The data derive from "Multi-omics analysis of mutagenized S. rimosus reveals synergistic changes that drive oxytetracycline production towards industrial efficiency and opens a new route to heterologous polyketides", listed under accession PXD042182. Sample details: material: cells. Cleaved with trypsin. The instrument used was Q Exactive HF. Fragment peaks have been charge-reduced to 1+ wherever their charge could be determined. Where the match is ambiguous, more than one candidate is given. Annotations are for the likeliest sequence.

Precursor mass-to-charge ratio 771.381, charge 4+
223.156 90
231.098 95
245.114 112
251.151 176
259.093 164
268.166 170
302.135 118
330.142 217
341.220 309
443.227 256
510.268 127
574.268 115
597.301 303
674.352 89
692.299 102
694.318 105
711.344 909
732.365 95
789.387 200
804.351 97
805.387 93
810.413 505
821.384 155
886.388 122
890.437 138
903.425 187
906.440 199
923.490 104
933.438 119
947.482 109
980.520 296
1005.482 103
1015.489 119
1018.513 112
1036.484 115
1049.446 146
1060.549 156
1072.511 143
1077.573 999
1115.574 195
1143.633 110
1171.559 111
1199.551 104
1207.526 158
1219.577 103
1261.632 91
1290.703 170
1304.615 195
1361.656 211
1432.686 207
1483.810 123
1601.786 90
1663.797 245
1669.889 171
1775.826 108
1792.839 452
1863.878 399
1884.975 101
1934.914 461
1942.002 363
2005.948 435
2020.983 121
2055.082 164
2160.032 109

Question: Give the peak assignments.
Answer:
510.268: y4
597.301: y5
711.344: y6
810.413: y7
923.490: y8
980.520: y9
1077.573: y10
330.142: b3
443.227: b4
574.268: b5
1261.632: b11
1663.797: b14
1792.839: b15
1863.878: b16
1934.914: b17
2005.948: b18
2160.032: b20
694.318: y6-NH3
1060.549: y10-NH3
1775.826: b15-NH3
223.156: internal-HL-CO
231.098: internal-EE-CO
251.151: internal-HL
259.093: internal-EE
268.166: internal-PGL

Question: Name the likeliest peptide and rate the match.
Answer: SNQLMPKPDHLSWEEAAAPGLVNSTAYR, confident

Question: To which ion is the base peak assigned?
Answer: m/z 1077.573 corresponds to y10, i.e. the last 10 residues (PGLVNSTAYR), charge 1+.

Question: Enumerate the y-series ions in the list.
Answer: y4, y5, y6, y7, y8, y9 and y10.

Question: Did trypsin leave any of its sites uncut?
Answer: Missed cleavages: none.